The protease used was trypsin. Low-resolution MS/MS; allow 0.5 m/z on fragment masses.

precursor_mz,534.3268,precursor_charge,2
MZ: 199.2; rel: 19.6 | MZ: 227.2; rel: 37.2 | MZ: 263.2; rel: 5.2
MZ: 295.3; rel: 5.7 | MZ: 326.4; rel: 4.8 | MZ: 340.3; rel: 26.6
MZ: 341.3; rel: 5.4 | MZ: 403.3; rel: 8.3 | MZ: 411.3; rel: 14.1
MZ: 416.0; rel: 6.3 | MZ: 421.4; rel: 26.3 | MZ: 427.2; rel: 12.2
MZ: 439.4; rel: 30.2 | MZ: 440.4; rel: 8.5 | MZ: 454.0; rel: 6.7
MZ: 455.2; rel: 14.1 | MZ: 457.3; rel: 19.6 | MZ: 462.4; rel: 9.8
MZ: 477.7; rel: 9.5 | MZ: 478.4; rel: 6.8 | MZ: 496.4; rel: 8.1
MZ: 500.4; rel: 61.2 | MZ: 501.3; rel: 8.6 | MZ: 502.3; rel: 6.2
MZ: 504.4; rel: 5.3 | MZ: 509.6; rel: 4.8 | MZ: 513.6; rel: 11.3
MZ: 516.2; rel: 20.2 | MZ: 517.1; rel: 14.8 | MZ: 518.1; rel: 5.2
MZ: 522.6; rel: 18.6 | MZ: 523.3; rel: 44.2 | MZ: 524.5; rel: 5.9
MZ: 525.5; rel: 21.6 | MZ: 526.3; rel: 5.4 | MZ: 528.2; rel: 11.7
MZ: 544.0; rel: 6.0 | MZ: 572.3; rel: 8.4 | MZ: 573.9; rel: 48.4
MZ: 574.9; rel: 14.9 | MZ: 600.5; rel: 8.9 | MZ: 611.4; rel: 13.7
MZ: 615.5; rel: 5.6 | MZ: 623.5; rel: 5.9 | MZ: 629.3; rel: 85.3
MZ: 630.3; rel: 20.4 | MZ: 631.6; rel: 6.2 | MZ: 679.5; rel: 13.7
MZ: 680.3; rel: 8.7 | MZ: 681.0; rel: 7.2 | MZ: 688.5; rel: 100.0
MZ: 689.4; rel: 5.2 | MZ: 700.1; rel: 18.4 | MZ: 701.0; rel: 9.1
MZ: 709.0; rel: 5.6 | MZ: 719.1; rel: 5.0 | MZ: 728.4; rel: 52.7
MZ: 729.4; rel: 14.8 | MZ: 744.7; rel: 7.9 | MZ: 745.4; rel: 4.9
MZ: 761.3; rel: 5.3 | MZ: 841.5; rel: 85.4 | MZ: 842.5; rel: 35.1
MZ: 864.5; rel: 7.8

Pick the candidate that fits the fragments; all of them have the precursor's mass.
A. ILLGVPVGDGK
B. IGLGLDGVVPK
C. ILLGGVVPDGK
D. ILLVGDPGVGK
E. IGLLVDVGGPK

D. Match counts for b and y ions: 9 for A, 3 for B, 9 for C, 13 for D and 5 for E.

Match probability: 0.99
Peak labels: 457.3 (y5), 572.3 (y6), 629.3 (y7), 728.4 (y8), 841.5 (y9), 227.2 (b2), 340.3 (b3), 439.4 (b4), 496.4 (b5), 611.4 (b6), 864.5 (b9), 478.4 (b5-H2O), 199.2 (a2), 411.3 (a4), 421.4 (b4-H2O or y9++), 525.5 (precursor-H2O++), 440.4 (b4 iso1), 630.3 (y7 iso1), 729.4 (y8 iso1), 842.5 (y9 iso1)